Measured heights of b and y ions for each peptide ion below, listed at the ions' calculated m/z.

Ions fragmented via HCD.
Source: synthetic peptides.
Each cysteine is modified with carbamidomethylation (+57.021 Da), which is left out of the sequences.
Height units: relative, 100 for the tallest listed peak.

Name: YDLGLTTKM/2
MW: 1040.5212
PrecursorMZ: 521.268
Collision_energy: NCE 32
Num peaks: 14
150.058 16 y1
278.153 44 y2
279.098 100 b2
379.201 26 y3
382.223 2 y7++
392.182 4 b3
449.203 7 b4
480.249 40 y4
562.287 2 b5
593.333 15 y5
650.354 73 y6
663.335 12 b6
763.438 64 y7
878.465 47 y8

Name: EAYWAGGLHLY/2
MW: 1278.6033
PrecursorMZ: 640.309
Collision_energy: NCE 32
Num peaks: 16
182.081 2 y1
201.087 44 b2
295.165 5 y2
364.150 21 b3
432.224 40 y3
458.737 2 y8++
545.308 4 y4
550.230 5 b4
602.330 8 y5
621.267 5 b5
659.351 62 y6
730.388 100 y7
916.468 46 y8
985.453 1 b9
1079.531 10 y9
1150.568 1 y10

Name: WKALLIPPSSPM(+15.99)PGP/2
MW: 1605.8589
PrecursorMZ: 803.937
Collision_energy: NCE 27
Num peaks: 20
116.071 2 y1
173.092 3 y2
270.145 34 y3
315.182 3 b2
386.219 1 b3
499.303 2 b4
514.233 4 y5
601.265 1 y6
612.387 9 b5
669.368 1 b12++
725.471 59 b6
746.405 2 b14++
785.350 3 y8
822.524 3 b7
882.403 100 y9
995.487 3 y10
1006.608 1 b9
1093.641 3 b10
1292.692 1 y13
1337.729 13 b12

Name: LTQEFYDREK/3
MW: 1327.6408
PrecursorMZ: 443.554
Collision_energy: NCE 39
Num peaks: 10
147.113 76 y1
215.139 24 b2
216.632 6 y3++
355.677 11 y5++
429.211 18 y6++
432.257 59 y3
547.283 70 y4
710.347 100 y5
857.415 80 y6
986.458 70 y7

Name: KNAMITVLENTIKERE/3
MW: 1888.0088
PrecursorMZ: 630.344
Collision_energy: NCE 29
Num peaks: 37
148.060 48 y1
243.145 13 b2
281.153 4 y4++
304.162 12 y2
314.182 7 b3
330.181 3 b6++
337.695 8 y5++
379.715 4 b7++
388.219 10 y6++
433.204 24 y3
445.241 39 y7++
509.762 17 y8++
557.800 6 b10++
558.307 22 b5
561.299 55 y4
566.304 36 y9++
608.324 11 b11++
615.838 19 y10++
659.354 20 b6
666.362 61 y11++
674.383 32 y5
722.904 49 y12++
758.423 43 b7
775.431 23 y6
788.424 40 y13++
793.435 4 b14++
823.943 61 y14++
871.507 17 b8
880.964 100 y15++
889.474 38 y7
1000.550 14 b9
1018.516 35 y8
1114.593 8 b10
1131.600 27 y9
1215.640 3 b11
1230.669 7 y10
1331.717 11 y11

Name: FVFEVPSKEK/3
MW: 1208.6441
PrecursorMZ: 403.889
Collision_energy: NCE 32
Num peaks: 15
147.113 23 y1
247.144 30 b2
276.155 6 y2
294.671 17 y5++
344.205 6 y6++
394.213 6 b3
404.250 38 y3
482.261 14 y8++
491.282 13 y4
523.255 3 b4
531.795 2 y9++
588.335 100 y5
687.404 35 y6
816.446 12 y7
963.515 3 y8

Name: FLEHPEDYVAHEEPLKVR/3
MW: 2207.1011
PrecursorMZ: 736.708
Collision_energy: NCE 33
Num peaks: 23
175.119 29 y1
261.160 26 b2
274.187 3 y2
371.235 3 y6++
504.285 29 y8++
527.261 22 b4
539.804 11 y9++
612.419 43 y5
669.809 4 b11++
670.870 17 y11++
728.383 36 y12++
734.331 4 b12++
741.462 29 y6
792.904 6 y13++
798.852 4 b13++
841.431 100 y14++
868.384 6 b7
870.504 46 y7
909.960 10 y15++
974.482 16 y16++
1007.563 28 y8
1078.600 21 y9
1201.552 21 b10

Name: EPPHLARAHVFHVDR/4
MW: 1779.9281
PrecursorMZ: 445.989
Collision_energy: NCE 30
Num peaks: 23
175.119 56 y1
227.103 3 b2
258.142 4 y6+++
263.640 46 y4++
290.146 22 y2
337.174 22 y5++
386.709 10 y6++
389.214 71 y3
403.220 13 y10+++
436.741 3 b8++
440.914 43 y11+++
455.238 3 y7++
486.601 100 y12+++
518.952 92 y13+++
526.273 61 y4
536.279 3 b14+++
568.807 4 y9++
604.326 26 y10++
660.868 76 y11++
673.342 28 y5
729.397 26 y12++
772.410 4 y6
980.506 4 y8

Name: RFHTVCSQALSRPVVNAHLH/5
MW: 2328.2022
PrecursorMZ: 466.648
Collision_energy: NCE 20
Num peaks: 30
156.077 20 y1
221.121 7 b3++
269.161 12 y2
271.645 22 b4++
296.154 7 y5++
321.180 27 b5++
339.496 10 b8+++
363.175 7 b9+++
401.195 20 b6++
406.220 11 y3
429.880 7 b11+++
438.586 8 y12+++
441.236 29 b3
508.740 20 b8++
521.799 7 y9++
542.283 10 b4
544.259 37 b9++
547.288 61 b14+++
563.627 100 y15+++
565.315 40 y10++
580.310 16 b15+++
591.300 51 y5
596.649 14 y16+++
600.801 7 b10++
618.325 17 b16+++
621.857 31 y11++
657.375 48 y12++
721.405 17 y13++
764.921 7 y14++
869.962 7 b15++

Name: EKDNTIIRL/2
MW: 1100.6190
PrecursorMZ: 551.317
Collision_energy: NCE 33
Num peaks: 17
132.102 1 y1
258.145 4 b2
288.203 29 y2
373.172 8 b3
401.287 35 y3
485.769 14 b8++
486.795 27 y8++
487.215 2 b4
514.371 35 y4
588.262 1 b5
615.419 33 y5
701.346 1 b6
729.462 43 y6
814.430 1 b7
844.489 100 y7
970.532 1 b8
972.584 1 y8

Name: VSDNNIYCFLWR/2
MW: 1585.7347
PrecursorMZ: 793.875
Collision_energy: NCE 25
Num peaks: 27
175.119 9 y1
187.108 5 b2
302.135 2 b3
361.198 19 y2
416.178 4 b4
472.726 1 y6++
474.282 9 y3
529.268 1 y7++
530.221 9 b5
586.289 1 y8++
621.351 13 y4
643.305 14 b6
643.311 14 y9++
700.824 1 y10++
744.340 4 y11++
781.381 30 y5
806.368 3 b7
944.445 100 y6
966.399 1 b8
1057.529 19 y7
1113.467 1 b9
1171.572 10 y8
1226.551 2 b10
1285.615 5 y9
1400.642 5 y10
1412.630 1 b11
1487.674 3 y11

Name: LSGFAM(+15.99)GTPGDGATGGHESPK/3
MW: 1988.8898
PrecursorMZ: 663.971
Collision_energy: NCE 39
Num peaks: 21
147.113 50 y1
201.123 49 b2
244.166 84 y2
258.145 24 b3
331.198 56 y3
356.175 21 y7++
406.698 33 y8++
442.217 9 y9++
460.240 24 y4
476.250 16 b5
597.299 31 y5
605.278 100 y13++
654.321 32 y6
655.802 11 y14++
711.342 90 y7
812.390 87 y8
883.427 28 y9
940.448 52 y10
1055.475 32 y11
1112.497 40 y12
1209.549 98 y13

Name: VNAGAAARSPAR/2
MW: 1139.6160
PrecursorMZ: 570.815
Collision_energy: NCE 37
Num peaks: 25
175.119 100 y1
214.119 82 b2
246.156 2 y2
285.156 19 b3
329.193 1 y6++
342.177 7 b4
343.209 21 y3
356.198 3 b8++
364.712 6 y7++
400.230 3 y8++
413.214 9 b5
428.741 7 y9++
430.241 30 y4
464.260 25 y10++
484.251 2 b6
521.281 50 y11++
657.379 3 y6
711.390 83 b8
728.416 8 y7
798.422 9 b9
799.453 6 y8
856.475 11 y9
927.512 13 y10
966.512 50 b11
1041.555 2 y11